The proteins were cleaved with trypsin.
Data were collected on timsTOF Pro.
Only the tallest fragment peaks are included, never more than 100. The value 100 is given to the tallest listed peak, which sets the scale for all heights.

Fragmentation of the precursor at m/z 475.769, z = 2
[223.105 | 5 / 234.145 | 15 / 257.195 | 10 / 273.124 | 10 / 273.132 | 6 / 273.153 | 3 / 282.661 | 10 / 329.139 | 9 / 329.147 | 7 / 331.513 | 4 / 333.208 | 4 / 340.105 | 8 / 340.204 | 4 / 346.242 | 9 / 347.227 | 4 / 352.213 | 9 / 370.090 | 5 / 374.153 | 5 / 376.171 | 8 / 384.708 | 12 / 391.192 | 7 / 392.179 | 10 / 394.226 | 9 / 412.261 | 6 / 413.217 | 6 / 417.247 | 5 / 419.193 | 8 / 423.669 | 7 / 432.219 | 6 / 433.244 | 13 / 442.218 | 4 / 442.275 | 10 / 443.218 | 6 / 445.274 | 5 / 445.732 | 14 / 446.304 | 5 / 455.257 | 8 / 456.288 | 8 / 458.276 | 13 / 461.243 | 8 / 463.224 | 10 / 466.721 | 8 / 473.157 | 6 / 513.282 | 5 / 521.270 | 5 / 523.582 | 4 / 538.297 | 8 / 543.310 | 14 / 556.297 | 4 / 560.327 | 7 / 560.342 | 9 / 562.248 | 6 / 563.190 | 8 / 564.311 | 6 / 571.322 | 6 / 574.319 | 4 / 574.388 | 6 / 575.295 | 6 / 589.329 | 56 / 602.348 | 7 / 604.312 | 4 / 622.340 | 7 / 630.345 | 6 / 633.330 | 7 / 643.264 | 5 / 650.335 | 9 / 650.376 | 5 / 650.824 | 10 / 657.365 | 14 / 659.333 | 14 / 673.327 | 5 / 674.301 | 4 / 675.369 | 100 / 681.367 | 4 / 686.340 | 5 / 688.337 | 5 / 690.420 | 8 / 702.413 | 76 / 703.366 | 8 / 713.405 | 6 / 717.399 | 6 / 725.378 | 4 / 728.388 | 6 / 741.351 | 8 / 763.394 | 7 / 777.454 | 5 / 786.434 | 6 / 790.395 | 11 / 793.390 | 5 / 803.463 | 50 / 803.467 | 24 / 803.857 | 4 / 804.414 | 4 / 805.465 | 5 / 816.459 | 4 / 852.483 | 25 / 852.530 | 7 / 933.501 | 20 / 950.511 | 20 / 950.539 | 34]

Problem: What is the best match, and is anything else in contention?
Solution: FKDNVLSK, probability 99%

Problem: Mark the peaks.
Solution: 234.145 y(2) | 329.147 int DNV | 347.227 y(3) | 391.192 b(3) | 446.304 y(4) | 543.310 y(5)-NH3 | 560.342 y(5) | 604.312 b(5) | 657.365 y(6)-H2O | 675.369 y(6) | 717.399 b(6) | 786.434 y(7)-NH3 | 803.463 y(7) | 804.414 b(7) | 950.539 precursor

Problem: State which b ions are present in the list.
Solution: b3, b5, b6 and b7.

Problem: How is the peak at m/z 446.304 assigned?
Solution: m/z 446.304 is labelled y(4), which refers to the last 4 residues (VLSK), charge 1+.

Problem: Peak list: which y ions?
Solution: y2, y3, y4, y5, y6 and y7.